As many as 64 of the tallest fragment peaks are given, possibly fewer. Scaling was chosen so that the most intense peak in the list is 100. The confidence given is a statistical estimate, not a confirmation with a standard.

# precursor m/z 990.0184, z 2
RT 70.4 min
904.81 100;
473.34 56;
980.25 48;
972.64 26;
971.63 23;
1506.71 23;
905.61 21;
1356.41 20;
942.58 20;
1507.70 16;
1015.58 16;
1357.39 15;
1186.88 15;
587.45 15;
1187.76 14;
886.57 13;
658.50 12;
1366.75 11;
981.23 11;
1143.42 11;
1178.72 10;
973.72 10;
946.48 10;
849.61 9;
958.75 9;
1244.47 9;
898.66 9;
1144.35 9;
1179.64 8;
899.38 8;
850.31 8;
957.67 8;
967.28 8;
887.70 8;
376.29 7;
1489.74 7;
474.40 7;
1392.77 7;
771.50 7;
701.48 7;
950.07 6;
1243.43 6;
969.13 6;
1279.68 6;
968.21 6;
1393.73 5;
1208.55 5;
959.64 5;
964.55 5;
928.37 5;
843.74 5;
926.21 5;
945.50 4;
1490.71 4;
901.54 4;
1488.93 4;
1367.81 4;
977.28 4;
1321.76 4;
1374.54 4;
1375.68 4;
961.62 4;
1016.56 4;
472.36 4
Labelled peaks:
m/z 376.29: y1 +K[TMT6plex]
m/z 473.34: y2 +P
m/z 587.45: y3 +N
m/z 658.50: y4 +A
m/z 771.50: y5 +L
m/z 886.57: y6 +D
m/z 1015.58: y7 +E
m/z 1178.72: y8 +Y
m/z 1279.68: y9 +T
m/z 1366.75: y10 +S
m/z 964.55: b9
m/z 1208.55: b11 +ED
m/z 1321.76: b12 +L
m/z 1392.77: b13 +A
m/z 1506.71: b14 +N
m/z 946.48: b9-18
m/z 1489.74: b14-17
m/z 472.36: a5
m/z 474.40: y2 M+1
m/z 887.70: y6 M+1
m/z 1016.56: y7 M+1
m/z 1179.64: y8 M+1
m/z 1367.81: y10 M+1
m/z 1393.73: b13 M+1
m/z 1490.71: b14-17 M+1
m/z 1507.70: b14 M+1
Matches:
#1 VNASQLSTYEDLANPK[TMT6plex], confident, 99%
Chemical formula: C83[13C]4H140N21[15N]O30 | Calculated mass: 1978.0210 Da | Explained intensity: 36% | Bonds covered: 10 of 15 | Neutral mass: 1978.022 Da

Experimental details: Organism(s): Synechococcus elongatus PCC 7942 = FACHB-805. Conditions of this sample: strain: PCC 7942; time: dawn; extract: insoluble pellet fraction. Digested with trypsin. Precursors were fragmented using CID; instrument: Orbitrap Fusion Lumos. Low-resolution MS/MS; allow 0.5 m/z on fragment masses.